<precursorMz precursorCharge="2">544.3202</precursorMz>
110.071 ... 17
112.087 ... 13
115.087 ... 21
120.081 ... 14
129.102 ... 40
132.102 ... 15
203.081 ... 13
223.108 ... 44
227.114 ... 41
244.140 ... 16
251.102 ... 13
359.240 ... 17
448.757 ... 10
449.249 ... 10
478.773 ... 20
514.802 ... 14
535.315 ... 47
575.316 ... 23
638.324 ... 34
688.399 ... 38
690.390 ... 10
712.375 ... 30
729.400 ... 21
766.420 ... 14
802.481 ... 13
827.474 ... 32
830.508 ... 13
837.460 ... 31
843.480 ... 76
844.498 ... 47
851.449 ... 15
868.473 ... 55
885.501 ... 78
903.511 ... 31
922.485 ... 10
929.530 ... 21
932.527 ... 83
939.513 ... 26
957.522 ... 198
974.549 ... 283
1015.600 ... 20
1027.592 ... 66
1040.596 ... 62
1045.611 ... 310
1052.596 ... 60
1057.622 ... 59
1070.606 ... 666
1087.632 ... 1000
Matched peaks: y1 +L (132.102), y3 +RA (359.240), y5 +SE (575.316), y6 +L (688.399), y7 +R (844.498), b2 +SR (244.140), b6 (729.400), b7 +R (885.501), b8(2+) +A (478.773), y7-17 (827.474), b2-17 (227.114), b6-17 (712.375), b7-17 (868.473), b8-17 (939.513), p-18(2+) (535.315), p (1087.632), Imm-R-17 (112.087)
Peptide matches:
  SRRLSERAL [probable, 90%]
Matched intensity: 40% | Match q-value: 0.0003 | From protein: Dedicator of cytokinesis protein 8 (DOCK8, Q8NF50) | Position in protein: 442-450 | Order not fixed by the main ion series: S1-R2, S5-E6

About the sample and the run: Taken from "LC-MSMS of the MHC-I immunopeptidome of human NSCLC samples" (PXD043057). The sample originates from Homo sapiens. Recorded for this sample: material: lung tumor tissue; clinical group: non-small cell lung carcinoma; extract: MHC class I immunoprecipitation (W6/32), eluted peptides. Prep note: protease digestion skipped. Measurements were performed with orbitrap as the instrument.